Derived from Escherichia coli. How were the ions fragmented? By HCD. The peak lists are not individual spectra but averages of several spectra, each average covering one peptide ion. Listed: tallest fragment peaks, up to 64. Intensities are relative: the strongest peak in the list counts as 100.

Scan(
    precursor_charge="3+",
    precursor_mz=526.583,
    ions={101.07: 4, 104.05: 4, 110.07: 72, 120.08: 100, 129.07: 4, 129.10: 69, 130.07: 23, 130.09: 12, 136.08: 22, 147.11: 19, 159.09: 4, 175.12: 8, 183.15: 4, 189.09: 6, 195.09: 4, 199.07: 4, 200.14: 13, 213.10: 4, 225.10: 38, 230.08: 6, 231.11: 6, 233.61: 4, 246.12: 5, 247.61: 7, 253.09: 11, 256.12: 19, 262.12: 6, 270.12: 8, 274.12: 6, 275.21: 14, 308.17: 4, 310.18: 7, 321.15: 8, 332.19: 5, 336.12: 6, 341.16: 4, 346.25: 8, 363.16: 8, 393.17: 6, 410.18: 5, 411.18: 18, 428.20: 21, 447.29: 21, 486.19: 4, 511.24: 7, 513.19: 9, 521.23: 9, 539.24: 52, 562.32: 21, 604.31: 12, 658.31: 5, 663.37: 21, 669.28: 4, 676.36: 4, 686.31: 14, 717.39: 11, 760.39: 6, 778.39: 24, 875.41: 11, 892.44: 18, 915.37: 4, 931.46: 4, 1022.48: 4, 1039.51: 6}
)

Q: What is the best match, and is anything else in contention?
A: HSWQFNDTDTAKK - 0.99

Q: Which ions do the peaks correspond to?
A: imm Q at 101.07, imm H at 110.07, imm F at 120.08, y1-H2O at 129.10, y1-NH3 at 130.09, y1 at 147.11, imm W at 159.09, internal-AK at 200.14, b2 at 225.10, internal-ND at 230.08, internal-SW-CO at 246.12, internal-FN at 262.12, b4++ at 270.12, internal-SW at 274.12, y2 at 275.21, y6++ at 332.19, y3 at 346.25, b3-H2O at 393.17, b3 at 411.18, y4 at 447.29, a4 at 511.24, b4-H2O at 521.23, b4 at 539.24, y5 at 562.32, a5 at 658.31, y6 at 663.37, b5-NH3 at 669.28, b5 at 686.31, y7-H2O at 760.39, y7 at 778.39, y8-NH3 at 875.41, y8 at 892.44, b7 at 915.37, y9-NH3 at 1022.48, y9 at 1039.51